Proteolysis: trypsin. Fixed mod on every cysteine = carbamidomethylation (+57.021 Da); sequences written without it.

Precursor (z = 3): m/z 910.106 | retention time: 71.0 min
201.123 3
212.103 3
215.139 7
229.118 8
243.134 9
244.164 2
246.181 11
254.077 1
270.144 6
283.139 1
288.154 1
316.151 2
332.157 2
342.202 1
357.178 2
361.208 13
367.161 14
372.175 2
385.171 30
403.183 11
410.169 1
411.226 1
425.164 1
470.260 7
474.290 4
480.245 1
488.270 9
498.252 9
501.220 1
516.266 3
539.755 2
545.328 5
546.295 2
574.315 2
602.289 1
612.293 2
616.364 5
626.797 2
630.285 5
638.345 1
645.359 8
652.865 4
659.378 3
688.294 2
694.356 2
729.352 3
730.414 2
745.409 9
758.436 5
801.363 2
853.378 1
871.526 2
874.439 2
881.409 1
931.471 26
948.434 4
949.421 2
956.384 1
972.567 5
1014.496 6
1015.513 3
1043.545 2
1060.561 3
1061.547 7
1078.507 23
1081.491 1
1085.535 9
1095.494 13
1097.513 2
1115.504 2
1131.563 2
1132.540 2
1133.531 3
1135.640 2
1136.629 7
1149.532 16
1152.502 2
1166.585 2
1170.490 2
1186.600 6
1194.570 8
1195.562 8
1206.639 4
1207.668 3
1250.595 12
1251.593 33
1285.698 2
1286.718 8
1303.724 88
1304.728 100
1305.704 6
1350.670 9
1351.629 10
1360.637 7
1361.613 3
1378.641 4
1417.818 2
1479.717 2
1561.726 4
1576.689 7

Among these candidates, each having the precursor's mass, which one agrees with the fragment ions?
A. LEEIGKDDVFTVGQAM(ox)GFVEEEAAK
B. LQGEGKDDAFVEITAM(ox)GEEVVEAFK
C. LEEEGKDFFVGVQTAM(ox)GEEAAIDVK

The answer is LEEEGKDFFVGVQTAM(ox)GEEAAIDVK, option C. Matched b and y ions: 2 for A, 1 for B and 22 for C.

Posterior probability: 0.99
Ion assignments:
- 1251.593: b11+
- 931.471: y9+
- 1078.507: y10+
- 1149.532: y11+
- 1095.494: b9+
- 361.208: y3+
- 1250.595: y12+
- 246.181: y2+
- 243.134: b2+
- 745.409: y7+
- 1350.670: b12+
- 1195.562: b10+ isotope
- 1194.570: b10+
- 215.139: a2+
- 1360.637: y13-H2O+
- 1186.600: y12-CH4SO+
- 616.364: y6+
- 545.328: y5+
- 474.290: y4+
- 1561.726: b14-H2O+
- 948.434: b8+
- 1378.641: y13+
- 1361.613: y13-NH3+
- 874.439: y8+
- 801.363: b7+
- 372.175: b3+
- 539.755: y10++
- 410.169: internal DFF
- 501.220: b4+
Probably co-isolated: LDSSIPAYTLIATQTPK/2 at m/z 910.00, with b2+ 229.118, y2+ 244.164, b3+ 316.151, b4+ 403.183, b5+ 516.266, y5+ 574.315, y6+ 645.359, y7+ 758.436, y8+ 871.526, y9+ 972.567, b10+ 1061.547, y10+ 1135.640, y12+ 1303.724